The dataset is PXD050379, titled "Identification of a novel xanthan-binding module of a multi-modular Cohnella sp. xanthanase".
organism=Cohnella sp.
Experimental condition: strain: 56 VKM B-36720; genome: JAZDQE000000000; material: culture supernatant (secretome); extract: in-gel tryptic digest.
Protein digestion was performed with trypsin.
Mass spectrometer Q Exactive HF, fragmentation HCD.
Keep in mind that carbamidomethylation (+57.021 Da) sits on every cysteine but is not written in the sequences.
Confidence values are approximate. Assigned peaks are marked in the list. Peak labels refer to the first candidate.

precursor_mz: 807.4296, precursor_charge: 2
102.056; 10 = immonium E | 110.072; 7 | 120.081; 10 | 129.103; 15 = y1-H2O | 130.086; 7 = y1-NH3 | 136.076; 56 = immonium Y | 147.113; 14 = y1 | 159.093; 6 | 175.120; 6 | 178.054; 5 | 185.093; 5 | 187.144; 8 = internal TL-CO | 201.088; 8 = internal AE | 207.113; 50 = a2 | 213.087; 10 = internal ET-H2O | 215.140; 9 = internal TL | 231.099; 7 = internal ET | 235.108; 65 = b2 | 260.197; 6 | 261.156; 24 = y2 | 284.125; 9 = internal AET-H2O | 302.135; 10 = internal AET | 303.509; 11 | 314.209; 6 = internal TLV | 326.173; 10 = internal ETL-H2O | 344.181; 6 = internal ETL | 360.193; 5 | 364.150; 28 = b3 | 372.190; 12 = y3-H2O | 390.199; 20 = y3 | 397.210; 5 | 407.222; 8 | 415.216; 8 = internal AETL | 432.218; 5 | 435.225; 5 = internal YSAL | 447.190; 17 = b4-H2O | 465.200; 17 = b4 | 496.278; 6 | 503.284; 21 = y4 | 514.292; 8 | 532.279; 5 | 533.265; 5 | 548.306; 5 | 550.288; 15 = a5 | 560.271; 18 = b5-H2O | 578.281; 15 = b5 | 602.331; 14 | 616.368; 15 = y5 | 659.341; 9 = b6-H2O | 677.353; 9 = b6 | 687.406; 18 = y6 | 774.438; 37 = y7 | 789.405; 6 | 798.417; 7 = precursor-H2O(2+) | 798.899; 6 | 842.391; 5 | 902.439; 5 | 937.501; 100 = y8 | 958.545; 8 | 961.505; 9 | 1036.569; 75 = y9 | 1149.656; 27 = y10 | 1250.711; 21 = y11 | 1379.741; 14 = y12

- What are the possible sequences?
  YAETLVYSALLENK
Est. probability: 0.99

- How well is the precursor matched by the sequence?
  theoretical_mz=807.4247; error=+6.1 ppm.

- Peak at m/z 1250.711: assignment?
  Ion y11 is the peak at m/z 1250.711: the last 11 residues (TLVYSALLENK), charge 1+.

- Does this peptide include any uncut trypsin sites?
  Count: 0.